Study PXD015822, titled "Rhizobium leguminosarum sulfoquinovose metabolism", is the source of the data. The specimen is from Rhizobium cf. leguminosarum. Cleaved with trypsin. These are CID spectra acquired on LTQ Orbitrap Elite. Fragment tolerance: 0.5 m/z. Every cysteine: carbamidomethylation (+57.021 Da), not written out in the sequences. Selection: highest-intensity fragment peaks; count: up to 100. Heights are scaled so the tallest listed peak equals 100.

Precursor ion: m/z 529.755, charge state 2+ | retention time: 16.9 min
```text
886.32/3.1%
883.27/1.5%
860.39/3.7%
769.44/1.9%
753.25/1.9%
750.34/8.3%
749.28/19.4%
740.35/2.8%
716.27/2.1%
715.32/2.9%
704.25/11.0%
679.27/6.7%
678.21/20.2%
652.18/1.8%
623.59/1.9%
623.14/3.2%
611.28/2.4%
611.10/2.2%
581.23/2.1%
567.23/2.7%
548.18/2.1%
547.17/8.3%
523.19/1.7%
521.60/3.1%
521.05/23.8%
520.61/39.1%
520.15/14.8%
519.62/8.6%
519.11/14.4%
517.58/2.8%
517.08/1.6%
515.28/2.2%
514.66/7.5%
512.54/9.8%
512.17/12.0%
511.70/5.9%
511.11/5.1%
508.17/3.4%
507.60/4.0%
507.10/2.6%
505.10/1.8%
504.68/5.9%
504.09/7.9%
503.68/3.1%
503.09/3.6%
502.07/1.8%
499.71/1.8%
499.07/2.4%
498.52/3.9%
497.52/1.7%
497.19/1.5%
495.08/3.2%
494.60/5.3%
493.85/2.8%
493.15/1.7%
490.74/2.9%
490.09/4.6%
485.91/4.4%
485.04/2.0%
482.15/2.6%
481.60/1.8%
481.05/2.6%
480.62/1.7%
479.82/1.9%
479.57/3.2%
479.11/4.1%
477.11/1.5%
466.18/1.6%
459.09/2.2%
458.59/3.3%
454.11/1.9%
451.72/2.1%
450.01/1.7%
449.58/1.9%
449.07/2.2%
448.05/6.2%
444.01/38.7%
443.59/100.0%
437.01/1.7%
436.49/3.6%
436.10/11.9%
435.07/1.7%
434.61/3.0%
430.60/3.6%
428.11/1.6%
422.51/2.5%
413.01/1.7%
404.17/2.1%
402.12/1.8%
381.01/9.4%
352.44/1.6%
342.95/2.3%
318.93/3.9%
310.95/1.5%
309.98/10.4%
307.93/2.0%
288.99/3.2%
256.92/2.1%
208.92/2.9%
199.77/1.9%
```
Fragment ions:
318.93	y3
448.05	y4
547.17	y5
678.21	y6
749.28	y7
886.32	y8
443.59	y8^2
309.98	b3
381.01	b4
512.17	b5
611.28	b6
740.35	b7
520.61	prec-H2O^2
449.07	y4 13C
548.18	y5 13C
679.27	y6 13C
750.34	y7 13C
Leading candidate: TAHAMVESGR (0.99)
Mods: none
Share of listed intensity explained: 43%
Bonds covered: 6 of 9
Neutral mass: 1057.495 Da